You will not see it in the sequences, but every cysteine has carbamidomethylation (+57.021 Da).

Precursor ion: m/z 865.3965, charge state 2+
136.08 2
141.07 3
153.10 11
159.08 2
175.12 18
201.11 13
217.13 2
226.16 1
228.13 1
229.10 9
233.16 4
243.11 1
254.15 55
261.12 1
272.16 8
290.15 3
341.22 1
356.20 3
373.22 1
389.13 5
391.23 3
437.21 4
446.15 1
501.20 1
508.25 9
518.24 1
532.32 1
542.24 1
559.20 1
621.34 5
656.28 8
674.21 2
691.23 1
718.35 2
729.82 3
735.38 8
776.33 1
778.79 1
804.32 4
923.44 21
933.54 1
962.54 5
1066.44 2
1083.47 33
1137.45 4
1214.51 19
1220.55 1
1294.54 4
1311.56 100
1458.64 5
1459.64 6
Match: GTLFPMCGMNLAFDR (secure)
Calculated monoisotopic mass: 1728.7786 Da
Matched intensity: 86%
Cleavages seen: 12 of 14
Order not fixed by the main ion series: G1-T2, G8-M9
Fragment matches: 141.07 b2-H2O, 159.08 b2, 175.12 y1, 201.11 PM-CO internal, 228.13 NL internal, 229.10 PM internal, 254.15 b3-H2O, 272.16 b3, 290.15 y2, 389.13 PMC internal, 437.21 y3, 446.15 PMCG internal, 508.25 y4, 542.24 y9²⁺, 621.34 y5, 656.28 y11²⁺, 691.23 PMCGMN internal, 718.35 y6-NH3, 729.82 y12²⁺, 735.38 y6, 923.44 y8, 1066.44 y9-NH3, 1083.47 y9, 1214.51 y10, 1294.54 y11-NH3, 1311.56 y11, 1458.64 y12, 1459.64 y12 M+1

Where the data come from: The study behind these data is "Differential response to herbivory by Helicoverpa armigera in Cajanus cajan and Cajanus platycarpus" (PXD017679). Sampled organism(s): Cajanus cajan. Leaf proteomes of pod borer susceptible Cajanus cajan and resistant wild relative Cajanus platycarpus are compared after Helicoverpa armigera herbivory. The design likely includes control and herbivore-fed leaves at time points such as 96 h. Conditions of this sample: material: leaf. Proteolysis: trypsin. The instrument in this experiment was Q Exactive HF.